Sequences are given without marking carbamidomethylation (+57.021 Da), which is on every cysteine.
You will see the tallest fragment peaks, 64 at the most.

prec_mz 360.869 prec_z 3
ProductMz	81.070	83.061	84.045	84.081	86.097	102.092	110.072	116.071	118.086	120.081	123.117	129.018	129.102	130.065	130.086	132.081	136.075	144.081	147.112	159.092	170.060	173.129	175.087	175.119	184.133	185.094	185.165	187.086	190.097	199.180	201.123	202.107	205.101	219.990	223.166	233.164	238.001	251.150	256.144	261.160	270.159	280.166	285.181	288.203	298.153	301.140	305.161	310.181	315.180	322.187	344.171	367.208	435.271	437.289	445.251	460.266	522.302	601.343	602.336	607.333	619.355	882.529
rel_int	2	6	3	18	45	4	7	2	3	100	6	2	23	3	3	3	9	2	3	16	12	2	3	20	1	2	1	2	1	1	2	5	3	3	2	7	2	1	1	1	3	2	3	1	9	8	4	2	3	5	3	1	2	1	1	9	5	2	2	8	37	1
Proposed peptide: FWKPSIFR
Confidence: 0.99
Mods: none
Elemental formula: C55H77N13O10
Calculated mass: 1079.5916 Da
Explained intensity: 61%
Backbone bonds with an ion: 5 of 7
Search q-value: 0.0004
Observed mass: 1079.585 Da
Residues the ladder does not order: F1-K3
What each peak is:
120.08: imm(F)
86.10: imm(L/I)
619.36: y5
175.12: y1
84.08: imm(K-NH3)
159.09: imm(W)
233.16: internal-IF-CO
522.30: y4
322.19: y2
305.16: y2-NH3
315.18: internal-WK
435.27: y3
310.18: y5 2+
601.34: y5-H2O
173.13: internal-SI-CO
201.12: internal-SI
261.16: internal-IF

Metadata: Source organism: Schistosoma mansoni. Conditions of this sample: material: male head; time: adult, 45 days after mouse infection; sex: male. Digest: trypsin.